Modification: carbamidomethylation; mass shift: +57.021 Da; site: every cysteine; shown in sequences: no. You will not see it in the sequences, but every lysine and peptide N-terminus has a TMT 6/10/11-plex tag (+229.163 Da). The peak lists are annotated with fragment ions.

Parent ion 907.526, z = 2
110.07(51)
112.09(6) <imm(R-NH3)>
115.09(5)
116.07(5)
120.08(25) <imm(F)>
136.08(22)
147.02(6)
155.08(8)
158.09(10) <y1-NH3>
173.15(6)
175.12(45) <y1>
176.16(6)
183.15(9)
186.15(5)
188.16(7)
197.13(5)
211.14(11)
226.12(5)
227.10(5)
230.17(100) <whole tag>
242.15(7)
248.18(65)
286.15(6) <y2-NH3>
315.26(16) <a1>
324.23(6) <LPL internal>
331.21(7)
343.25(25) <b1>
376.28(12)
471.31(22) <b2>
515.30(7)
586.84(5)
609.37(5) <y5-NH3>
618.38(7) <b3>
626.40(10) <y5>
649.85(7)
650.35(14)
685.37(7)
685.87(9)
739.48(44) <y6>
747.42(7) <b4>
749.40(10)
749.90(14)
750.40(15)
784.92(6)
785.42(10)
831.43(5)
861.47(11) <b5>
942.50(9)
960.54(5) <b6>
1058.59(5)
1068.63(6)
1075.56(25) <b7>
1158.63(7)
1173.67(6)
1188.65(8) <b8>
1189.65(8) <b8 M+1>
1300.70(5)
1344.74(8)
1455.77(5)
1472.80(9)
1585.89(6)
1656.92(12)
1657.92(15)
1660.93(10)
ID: LQFENVDLPLLQR
Estimated confidence: 0.99
Intensity explained: 46%

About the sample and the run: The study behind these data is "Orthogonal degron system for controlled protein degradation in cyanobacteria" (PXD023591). Sample from Synechococcus elongatus PCC 7942 = FACHB-805. Proteolytic enzyme: trypsin.